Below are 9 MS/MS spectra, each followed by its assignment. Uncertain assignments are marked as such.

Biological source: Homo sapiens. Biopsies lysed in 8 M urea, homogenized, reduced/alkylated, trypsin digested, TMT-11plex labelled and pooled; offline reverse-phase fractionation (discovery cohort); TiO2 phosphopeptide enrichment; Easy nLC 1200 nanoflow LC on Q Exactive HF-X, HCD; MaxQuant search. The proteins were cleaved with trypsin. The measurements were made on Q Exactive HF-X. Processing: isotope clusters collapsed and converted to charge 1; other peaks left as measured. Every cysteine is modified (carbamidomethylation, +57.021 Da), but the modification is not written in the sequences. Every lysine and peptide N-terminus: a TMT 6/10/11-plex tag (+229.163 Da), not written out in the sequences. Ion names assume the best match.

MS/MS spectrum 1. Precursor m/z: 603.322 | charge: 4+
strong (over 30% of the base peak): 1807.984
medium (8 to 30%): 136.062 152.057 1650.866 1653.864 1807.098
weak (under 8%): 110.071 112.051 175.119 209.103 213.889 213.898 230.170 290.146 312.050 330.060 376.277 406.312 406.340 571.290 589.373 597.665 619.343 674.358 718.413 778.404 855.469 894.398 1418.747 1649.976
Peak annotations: 110.07 (imm(H)), 230.17 (intact tag), 1418.75 (y11), 175.12 (y1), 674.36 (y10++), 778.40 (y12++), 290.15 (y2), 855.47 (b6), 619.34 (b4), 718.41 (b5)
First choice: FGQGVHHAASQVGKEEDR, fairly confident

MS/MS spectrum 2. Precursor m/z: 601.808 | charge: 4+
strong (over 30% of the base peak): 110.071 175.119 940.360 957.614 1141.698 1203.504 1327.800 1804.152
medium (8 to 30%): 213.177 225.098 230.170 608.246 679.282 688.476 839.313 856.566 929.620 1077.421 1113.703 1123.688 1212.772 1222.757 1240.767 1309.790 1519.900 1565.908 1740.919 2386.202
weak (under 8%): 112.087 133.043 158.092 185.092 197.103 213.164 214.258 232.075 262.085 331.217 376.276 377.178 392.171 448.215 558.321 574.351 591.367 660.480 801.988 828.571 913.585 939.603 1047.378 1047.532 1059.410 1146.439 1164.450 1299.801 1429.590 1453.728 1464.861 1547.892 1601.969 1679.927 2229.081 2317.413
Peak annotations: 110.07 (imm(H)), 1141.70 (b7), 1327.80 (b9), 957.61 (b5), 940.36 (y8), 175.12 (y1), 839.31 (y7), 1240.77 (b8), 1309.79 (b9-H2O), 230.17 (intact tag), 679.28 (y6), 1123.69 (b7-H2O), 1212.77 (a8), 1113.70 (a7), 856.57 (b4), 225.10 (internal SH), 688.48 (b2), 608.25 (y5), 1077.42 (y9), 1222.76 (b8-H2O), 929.62 (a5), 1565.91 (b11), 448.22 (y4), 1059.41 (y9-H2O), 939.60 (b5-H2O), 197.10 (internal SH-CO), 158.09 (y1-NH3), 1299.80 (a9), 660.48 (a2), 1146.44 (y10-H2O), 828.57 (a4), 331.22 (b1), 1547.89 (b11-H2O), 1164.45 (y10), 112.09 (imm(R-NH3)), 262.09 (internal TC), 232.08 (internal CA), 185.09 (internal PS), 133.04 (imm(C(cam))), 1464.86 (b10), 1429.59 (y13-H2O), 377.18 (y3)
First choice: TKPATPSVSHTCACASDR, confident

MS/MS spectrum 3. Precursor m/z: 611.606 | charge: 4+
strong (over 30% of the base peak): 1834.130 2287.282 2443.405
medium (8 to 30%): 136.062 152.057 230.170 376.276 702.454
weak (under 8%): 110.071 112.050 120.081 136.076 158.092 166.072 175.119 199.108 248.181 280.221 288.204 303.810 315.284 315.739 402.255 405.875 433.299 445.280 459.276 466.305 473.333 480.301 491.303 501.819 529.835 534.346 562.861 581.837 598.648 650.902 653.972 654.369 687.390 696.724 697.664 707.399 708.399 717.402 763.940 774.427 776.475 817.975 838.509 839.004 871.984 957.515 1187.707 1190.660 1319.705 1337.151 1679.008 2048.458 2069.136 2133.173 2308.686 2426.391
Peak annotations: 2443.41 (p), 230.17 (intact tag), 376.28 (y1), 702.45 (b2), 459.28 (b4++), 1319.71 (b7), 654.37 (y3), 136.08 (imm(Y)), 491.30 (y2), 1190.66 (b6), 763.94 (y8++), 707.40 (y7++), 562.86 (y5++)
First choice: KDSQICELKYDK, fairly confident

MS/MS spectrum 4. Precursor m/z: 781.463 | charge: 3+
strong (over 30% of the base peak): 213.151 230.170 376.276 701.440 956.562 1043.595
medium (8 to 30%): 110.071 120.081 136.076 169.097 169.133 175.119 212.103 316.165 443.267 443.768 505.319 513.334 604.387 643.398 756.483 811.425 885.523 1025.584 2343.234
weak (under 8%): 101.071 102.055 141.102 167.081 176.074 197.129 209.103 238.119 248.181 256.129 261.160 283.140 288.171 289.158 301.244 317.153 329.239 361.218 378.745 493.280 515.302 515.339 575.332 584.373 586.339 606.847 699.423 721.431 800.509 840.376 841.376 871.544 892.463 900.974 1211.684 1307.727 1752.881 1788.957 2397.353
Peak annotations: 701.44 (y4), 1043.60 (b8), 230.17 (intact tag), 376.28 (y1), 956.56 (b7), 1025.58 (b8-H2O), 643.40 (b4), 505.32 (y2), 120.08 (imm(F)), 169.10 (internal PA), 885.52 (b6), 756.48 (b5), 316.17 (internal PAF), 169.13 (internal VP-CO), 604.39 (y3), 329.24 (b1), 871.54 (y6), 515.34 (b3), 800.51 (y5), 197.13 (internal VP), 141.10 (internal PA-CO), 102.06 (imm(E)), 1211.68 (b10), 256.13 (internal ASP), 261.16 (internal FL), 238.12 (internal ASP-H2O), 101.07 (imm(Q)), 301.24 (a1)
First choice: VSVQLEASPAFLAVPVEK, confident

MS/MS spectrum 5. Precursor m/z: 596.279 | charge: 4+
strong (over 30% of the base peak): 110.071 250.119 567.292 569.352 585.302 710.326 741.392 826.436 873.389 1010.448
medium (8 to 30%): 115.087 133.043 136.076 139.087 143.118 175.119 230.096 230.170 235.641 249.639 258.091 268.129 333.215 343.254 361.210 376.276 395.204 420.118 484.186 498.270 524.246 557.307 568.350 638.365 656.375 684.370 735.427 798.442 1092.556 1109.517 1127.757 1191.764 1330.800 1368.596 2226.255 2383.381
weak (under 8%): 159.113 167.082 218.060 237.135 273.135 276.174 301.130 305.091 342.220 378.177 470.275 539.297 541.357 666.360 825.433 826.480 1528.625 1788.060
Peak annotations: 110.07 (imm(H)), 585.30 (b3), 873.39 (y6), 741.39 (b5), 710.33 (y5), 1010.45 (y7), 567.29 (b3-H2O), 498.27 (b2), 249.64 (b2++), 230.17 (intact tag), 361.21 (b1), 133.04 (imm(C(cam))), 395.20 (y3), 557.31 (a3), 656.38 (a4), 420.12 (internal CGSD), 524.25 (y4), 1368.60 (y11), 136.08 (imm(Y)), 333.22 (a1), 175.12 (y1), 1109.52 (y8), 684.37 (b4), 237.14 (internal VH), 301.13 (internal HY), 1528.63 (y12), 273.14 (internal HY-CO), 666.36 (b4-H2O), 305.09 (internal CGS), 218.06 (internal CG), 378.18 (y3-NH3), 470.28 (a2)
First choice: MHSVGICGSDVHYWEYGR, confident

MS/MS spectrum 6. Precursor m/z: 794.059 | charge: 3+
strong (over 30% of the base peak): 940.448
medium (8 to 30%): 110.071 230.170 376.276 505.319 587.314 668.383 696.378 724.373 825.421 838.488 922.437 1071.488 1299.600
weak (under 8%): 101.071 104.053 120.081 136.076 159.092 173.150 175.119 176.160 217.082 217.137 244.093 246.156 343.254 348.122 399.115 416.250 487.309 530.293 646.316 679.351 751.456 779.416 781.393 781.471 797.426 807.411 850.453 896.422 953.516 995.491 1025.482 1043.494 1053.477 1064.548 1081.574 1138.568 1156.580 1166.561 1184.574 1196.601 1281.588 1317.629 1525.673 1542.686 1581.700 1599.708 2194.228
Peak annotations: 940.45 (b6), 922.44 (b6-H2O), 668.38 (y3), 1071.49 (b7), 696.38 (a4), 376.28 (y1), 230.17 (intact tag), 724.37 (b4), 505.32 (y2), 838.49 (y5), 110.07 (imm(H)), 1299.60 (b9), 587.31 (b3), 825.42 (b5), 953.52 (y6), 1043.49 (a7), 1184.57 (b8), 1196.60 (y8), 1281.59 (b9-H2O), 1064.55 (y7-NH3), 136.08 (imm(Y)), 530.29 (b2), 1053.48 (b7-H2O), 781.47 (y4), 807.41 (b5-H2O), 1156.58 (a8), 1542.69 (b11), 1081.57 (y7), 1599.71 (b12), 244.09 (internal DQ), 797.43 (a5), 416.25 (b1), 487.31 (y2-H2O), 217.08 (internal TD), 104.05 (imm(M)), 1581.70 (b12-H2O), 1166.56 (b8-H2O), 348.12 (internal TDM), 159.09 (imm(W)), 101.07 (imm(Q)), 1525.67 (b11-NH3)
First choice: WNGHTDMIDQDGLYEK, confident

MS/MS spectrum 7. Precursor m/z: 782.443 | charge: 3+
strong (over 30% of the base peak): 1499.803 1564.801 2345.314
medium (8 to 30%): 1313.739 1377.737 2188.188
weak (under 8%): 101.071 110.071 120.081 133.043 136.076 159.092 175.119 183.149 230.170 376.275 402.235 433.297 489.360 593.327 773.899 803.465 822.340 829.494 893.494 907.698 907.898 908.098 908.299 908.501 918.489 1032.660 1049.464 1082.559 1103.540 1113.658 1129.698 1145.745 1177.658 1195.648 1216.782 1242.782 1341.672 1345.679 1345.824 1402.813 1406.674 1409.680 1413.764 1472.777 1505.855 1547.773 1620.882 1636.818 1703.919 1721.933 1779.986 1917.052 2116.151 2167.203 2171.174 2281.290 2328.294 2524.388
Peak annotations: 2345.31 (p), 230.17 (intact tag), 159.09 (imm(W)), 175.12 (y1), 1129.70 (b6), 1345.68 (y10), 133.04 (imm(C(cam))), 1402.81 (b8), 1242.78 (b7), 101.07 (imm(Q)), 1103.54 (y8)
First choice: SVNIKEICWNLQNIR, fairly confident

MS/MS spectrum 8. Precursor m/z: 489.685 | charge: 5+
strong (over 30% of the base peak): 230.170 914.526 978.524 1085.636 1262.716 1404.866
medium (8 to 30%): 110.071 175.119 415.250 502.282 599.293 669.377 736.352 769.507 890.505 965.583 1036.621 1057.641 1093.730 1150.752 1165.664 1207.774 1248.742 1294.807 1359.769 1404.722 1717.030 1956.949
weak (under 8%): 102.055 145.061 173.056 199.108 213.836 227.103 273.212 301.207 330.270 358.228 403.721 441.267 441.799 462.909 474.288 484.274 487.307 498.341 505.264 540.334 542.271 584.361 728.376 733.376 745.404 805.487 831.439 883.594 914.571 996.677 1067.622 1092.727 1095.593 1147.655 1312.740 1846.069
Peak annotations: 914.53 (y13-H2O++), 1262.72 (y10), 1085.64 (b6), 230.17 (intact tag), 1036.62 (y8), 110.07 (imm(H)), 1359.77 (y11), 502.28 (b3), 1057.64 (a6), 1165.66 (y9), 965.58 (y7), 175.12 (y1), 415.25 (b2), 1717.03 (y12), 1147.66 (y9-H2O), 301.21 (b1), 1067.62 (b6-H2O), 227.10 (internal PE), 199.11 (internal PE-CO), 584.36 (internal PEK), 484.27 (b3-H2O), 474.29 (a3), 728.38 (b5), 102.06 (imm(E)), 273.21 (a1), 1846.07 (y13), 487.31 (internal EK)
First choice: ANSPEKPPEAGAAHKPR, confident

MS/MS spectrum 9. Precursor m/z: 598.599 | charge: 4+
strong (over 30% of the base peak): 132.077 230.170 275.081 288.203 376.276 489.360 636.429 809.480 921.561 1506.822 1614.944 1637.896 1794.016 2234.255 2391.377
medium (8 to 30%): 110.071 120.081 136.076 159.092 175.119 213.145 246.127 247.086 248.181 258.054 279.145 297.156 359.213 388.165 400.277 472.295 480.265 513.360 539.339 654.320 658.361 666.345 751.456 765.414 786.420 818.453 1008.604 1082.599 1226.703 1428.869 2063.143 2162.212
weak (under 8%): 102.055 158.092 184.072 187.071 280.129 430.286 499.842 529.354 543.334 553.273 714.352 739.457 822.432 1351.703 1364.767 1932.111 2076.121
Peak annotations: 2391.38 (p), 1614.94 (y10), 230.17 (intact tag), 175.12 (y1), 120.08 (imm(F)), 1428.87 (y8), 2063.14 (y14), 158.09 (y1-NH3), 1932.11 (y13), 102.06 (imm(E)), 714.35 (y6)
First choice: VMGFLADKKPEQGQR, leaning